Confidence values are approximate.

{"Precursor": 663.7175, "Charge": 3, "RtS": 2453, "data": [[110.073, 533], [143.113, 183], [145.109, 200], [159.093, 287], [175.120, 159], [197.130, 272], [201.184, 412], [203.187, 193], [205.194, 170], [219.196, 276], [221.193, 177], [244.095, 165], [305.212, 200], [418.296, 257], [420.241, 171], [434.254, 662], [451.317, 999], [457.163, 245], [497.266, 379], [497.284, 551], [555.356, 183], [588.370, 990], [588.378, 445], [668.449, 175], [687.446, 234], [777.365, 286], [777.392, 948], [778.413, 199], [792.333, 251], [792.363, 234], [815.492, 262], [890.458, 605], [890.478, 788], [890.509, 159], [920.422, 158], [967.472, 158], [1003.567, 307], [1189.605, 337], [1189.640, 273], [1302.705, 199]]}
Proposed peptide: [iTRAQ8plex]-EIDDLIGELVHK[iTRAQ8plex]
P(correct): 0.99
Lower-ranked matches: -
Modified residues: an iTRAQ 8-plex tag on the N-terminus and an iTRAQ 8-plex tag on K12
Elemental formula: C75[13C]14H149N21[15N]2O27
Monoisotopic mass: 1988.1404 Da
Matched intensity: 41%
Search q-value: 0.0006
Taxon: Felis catus
Annotated peaks: imm H = 110.073 | cleaved tag = 305.212 | b1 = 434.254 | y1 = 451.317 | y2 = 588.378 | y3 = 687.446 | b4 = 777.392 | b5 = 890.478 | b6 = 1003.567 | b8 = 1189.640 | b9 = 1302.705

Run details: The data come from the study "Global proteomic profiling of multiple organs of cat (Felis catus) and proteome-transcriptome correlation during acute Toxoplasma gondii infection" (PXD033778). The sample comes from Felis catus. Recorded for this sample: time: 7 days post-infection. The sample was digested using trypsin. Instrument of acquisition: TripleTOF 5600.